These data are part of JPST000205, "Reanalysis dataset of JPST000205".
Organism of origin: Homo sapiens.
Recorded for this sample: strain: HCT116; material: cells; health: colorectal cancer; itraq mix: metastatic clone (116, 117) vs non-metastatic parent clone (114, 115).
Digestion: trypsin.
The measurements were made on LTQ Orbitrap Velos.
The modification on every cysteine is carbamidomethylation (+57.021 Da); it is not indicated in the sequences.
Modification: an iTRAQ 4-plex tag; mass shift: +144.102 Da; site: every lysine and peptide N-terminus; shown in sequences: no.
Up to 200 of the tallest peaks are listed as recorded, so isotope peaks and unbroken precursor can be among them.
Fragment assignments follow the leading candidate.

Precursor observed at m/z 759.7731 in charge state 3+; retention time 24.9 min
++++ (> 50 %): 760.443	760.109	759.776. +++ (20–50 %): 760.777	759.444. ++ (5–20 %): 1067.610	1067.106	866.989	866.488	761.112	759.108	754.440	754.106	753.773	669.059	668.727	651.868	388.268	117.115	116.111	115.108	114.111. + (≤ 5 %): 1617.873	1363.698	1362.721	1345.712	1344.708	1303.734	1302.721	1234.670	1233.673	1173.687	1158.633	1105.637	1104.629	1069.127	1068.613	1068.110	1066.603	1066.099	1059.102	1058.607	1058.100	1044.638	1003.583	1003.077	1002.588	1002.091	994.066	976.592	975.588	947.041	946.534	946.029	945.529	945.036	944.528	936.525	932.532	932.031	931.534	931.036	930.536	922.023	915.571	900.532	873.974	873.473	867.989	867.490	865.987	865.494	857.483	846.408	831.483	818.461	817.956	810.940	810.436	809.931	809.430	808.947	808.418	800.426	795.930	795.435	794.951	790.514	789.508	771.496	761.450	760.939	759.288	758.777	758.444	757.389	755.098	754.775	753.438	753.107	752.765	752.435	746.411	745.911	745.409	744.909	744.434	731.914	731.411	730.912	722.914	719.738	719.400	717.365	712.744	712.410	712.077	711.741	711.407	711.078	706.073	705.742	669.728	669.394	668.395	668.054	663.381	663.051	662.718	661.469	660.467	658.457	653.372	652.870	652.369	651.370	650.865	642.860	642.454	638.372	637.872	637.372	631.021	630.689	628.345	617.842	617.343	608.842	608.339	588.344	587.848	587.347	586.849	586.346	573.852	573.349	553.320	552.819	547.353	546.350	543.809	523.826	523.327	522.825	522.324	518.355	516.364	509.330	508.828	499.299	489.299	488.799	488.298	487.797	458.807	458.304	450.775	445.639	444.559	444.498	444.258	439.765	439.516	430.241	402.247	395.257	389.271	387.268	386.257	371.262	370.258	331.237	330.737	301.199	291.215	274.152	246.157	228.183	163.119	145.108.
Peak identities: 291.22: y1, 388.27: y2, 660.47: y3, 330.74: y3²⁺, 789.51: y4, 395.26: y4²⁺, 975.59: y5, 488.30: y5²⁺, 1104.63: y6, 552.82: y6²⁺, 1233.67: y7, 617.34: y7²⁺, 1362.72: y8, 817.96: y9²⁺, 866.49: y10²⁺, 1002.59: y11²⁺, 668.73: y11³⁺, 274.15: b1, 546.35: b2, 458.30: b4²⁺, 1044.64: b5, 522.83: b5²⁺, 1173.69: b6, 587.35: b6²⁺, 1302.72: b7, 651.87: b7²⁺, 744.91: b8²⁺, 809.43: b9²⁺, 945.53: b10²⁺, 370.26: y2-H2O, 642.45: y3-H2O, 771.50: y4-H2O, 386.26: y4-H2O²⁺, 543.81: y6-H2O²⁺, 608.34: y7-H2O²⁺, 1344.71: y8-H2O, 857.48: y10-H2O²⁺, 642.86: b7-H2O²⁺, 800.43: b9-H2O²⁺, 936.53: b10-H2O²⁺, 246.16: a1, 518.36: a2, 753.77: precursor-H2O³⁺, 759.78: precursor³⁺, 402.25: int(KE), 499.30: int(PKE), 628.35: int(PKEE), 717.37: int(EWEK), 757.39: int(PKEEE), 145.11: tag ion, 114.11: tag reporter, 115.11: tag reporter, 116.11: tag reporter, 117.12: tag reporter, 331.24: y3²⁺ iso1, 371.26: y2-H2O iso1, 389.27: y2 iso1, 458.81: b4²⁺ iso1, 488.80: y5²⁺ iso1, 489.30: y5²⁺ iso2, 523.33: b5²⁺ iso1, 523.83: b5²⁺ iso2, 547.35: b2 iso1, 553.32: y6²⁺ iso1, 587.85: b6²⁺ iso1, 588.34: b6²⁺ iso2, 608.84: y7-H2O²⁺ iso1, 617.84: y7²⁺ iso1, 652.37: b7²⁺ iso1, 652.87: b7²⁺ iso2, 653.37: b7²⁺ iso3, 661.47: y3 iso1, 669.06: y11³⁺ iso1, 669.39: y11³⁺ iso2, 669.73: y11³⁺ iso3, 745.41: b8²⁺ iso1, 745.91: b8²⁺ iso2, 746.41: b8²⁺ iso3, 754.11: precursor-H2O³⁺ iso1, 754.44: precursor-H2O³⁺ iso2, 754.78: precursor-H2O³⁺ iso3, 760.11: precursor³⁺ iso1, 760.44: precursor³⁺ iso2, 760.78: precursor³⁺ iso3, 790.51: y4 iso1, 809.93: b9²⁺ iso1, 810.44: b9²⁺ iso2, 810.94: b9²⁺ iso3, 818.46: y9²⁺ iso1, 866.99: y10²⁺ iso1, 867.49: y10²⁺ iso2, 867.99: y10²⁺ iso3, 946.03: b10²⁺ iso1, 946.53: b10²⁺ iso2, 947.04: b10²⁺ iso3, 976.59: y5 iso1, 1003.08: y11²⁺ iso1, 1003.58: y11²⁺ iso2, 1105.64: y6 iso1, 1234.67: y7 iso1, 1303.73: b7 iso1, 1345.71: y8-H2O iso1
Best candidate: EKPKEEEWEKPK [0.99]
Chemical formula: C90[13C]15H169N22[15N]5O28
Monoisotopic mass: 2276.2985 Da
Precursor error: -0.5 ppm
Bond coverage: 11 of 11
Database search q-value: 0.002
Measured neutral mass: 2276.297 Da
Order not shown by the fragments: none